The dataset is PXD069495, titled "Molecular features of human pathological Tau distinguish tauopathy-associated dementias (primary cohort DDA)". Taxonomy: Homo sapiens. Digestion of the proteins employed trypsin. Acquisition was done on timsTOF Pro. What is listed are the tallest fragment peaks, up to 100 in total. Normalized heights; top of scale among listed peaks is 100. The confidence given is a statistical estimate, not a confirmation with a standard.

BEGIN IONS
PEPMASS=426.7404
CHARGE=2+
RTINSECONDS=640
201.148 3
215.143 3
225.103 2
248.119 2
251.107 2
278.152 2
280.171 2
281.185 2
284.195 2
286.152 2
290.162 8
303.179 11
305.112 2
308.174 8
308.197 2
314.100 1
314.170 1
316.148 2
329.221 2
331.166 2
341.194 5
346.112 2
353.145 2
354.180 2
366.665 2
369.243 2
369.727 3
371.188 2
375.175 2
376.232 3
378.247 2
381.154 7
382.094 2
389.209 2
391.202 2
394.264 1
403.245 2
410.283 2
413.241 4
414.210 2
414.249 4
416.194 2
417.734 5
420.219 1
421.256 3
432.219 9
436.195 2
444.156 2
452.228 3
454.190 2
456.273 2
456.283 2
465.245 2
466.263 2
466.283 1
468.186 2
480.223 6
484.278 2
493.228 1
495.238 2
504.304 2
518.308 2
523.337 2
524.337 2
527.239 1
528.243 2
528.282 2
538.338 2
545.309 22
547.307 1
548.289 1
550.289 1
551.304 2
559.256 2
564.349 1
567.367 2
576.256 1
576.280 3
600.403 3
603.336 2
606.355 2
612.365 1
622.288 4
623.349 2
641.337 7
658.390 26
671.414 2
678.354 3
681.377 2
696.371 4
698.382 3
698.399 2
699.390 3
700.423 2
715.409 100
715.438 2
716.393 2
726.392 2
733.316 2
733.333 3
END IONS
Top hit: HGLLEAGR (almost certain)
Modified residues: none
Molecular formula: C36H61N13O11
Intensity explained: 56%
Cleavages seen: 6 of 7
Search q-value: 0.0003
Source protein: Spectrin beta chain, non-erythrocytic 2 (SPTBN2, O15020)
Organism: Homo sapiens
Residues the ladder does not order: A6-G7
Fragment matches: 280.17 is a3 | 284.20 is int. GLL | 286.15 is y3-NH3 | 290.16 is b3-H2O | 303.18 is y3 | 308.17 is b3 | 314.17 is int. LEA | 403.25 is b4-H2O | 413.24 is int. GLLE | 414.21 is y4-H2O | 417.73 is prec-H2O²⁺ | 421.26 is b4 | 432.22 is y4 | 528.28 is y5-NH3 | 545.31 is y5 | 550.29 is b5 | 603.34 is b6-H2O | 658.39 is y6 | 678.35 is b7 | 698.38 is y7-NH3 | 715.41 is y7